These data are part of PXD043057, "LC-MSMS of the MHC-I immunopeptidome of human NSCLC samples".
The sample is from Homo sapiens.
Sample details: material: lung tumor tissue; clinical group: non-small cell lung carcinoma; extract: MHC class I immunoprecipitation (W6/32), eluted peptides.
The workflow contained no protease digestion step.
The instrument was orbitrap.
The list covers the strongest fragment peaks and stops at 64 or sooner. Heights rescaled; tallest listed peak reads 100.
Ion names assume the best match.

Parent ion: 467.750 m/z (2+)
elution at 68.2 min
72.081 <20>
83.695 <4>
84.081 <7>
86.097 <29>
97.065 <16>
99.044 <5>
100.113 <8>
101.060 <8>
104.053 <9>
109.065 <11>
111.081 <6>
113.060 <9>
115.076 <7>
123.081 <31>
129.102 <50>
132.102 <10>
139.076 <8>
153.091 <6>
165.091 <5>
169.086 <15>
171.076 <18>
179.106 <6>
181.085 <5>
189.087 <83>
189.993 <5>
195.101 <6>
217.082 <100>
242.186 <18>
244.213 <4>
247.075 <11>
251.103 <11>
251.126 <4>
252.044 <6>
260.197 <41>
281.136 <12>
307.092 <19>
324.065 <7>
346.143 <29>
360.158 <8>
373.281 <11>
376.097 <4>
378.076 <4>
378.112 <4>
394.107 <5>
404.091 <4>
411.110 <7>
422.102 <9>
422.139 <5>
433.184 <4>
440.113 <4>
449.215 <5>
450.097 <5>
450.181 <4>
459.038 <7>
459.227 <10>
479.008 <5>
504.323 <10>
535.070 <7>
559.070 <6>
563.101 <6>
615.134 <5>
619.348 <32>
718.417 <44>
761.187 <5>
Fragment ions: y1 = 132.102, y2 = 260.197, y3 = 373.281, y4 = 504.323, y5 = 619.348, y6 = 718.417, b2 = 217.082, y2-H2O = 242.186, a2 = 189.087, DM internal = 247.075, VDM internal = 346.143, DML internal = 360.158, VDML internal = 459.227, V immonium = 72.081, K-NH3 immonium = 84.081, L/I immonium = 86.097, M immonium = 104.053
Candidate: SEVDMLKI (99%)
Modified residues: none | Monoisotopic mass: 933.4841 Da | Share of listed intensity explained: 54% | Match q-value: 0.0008 | Order not fixed by the main ion series: S1-E2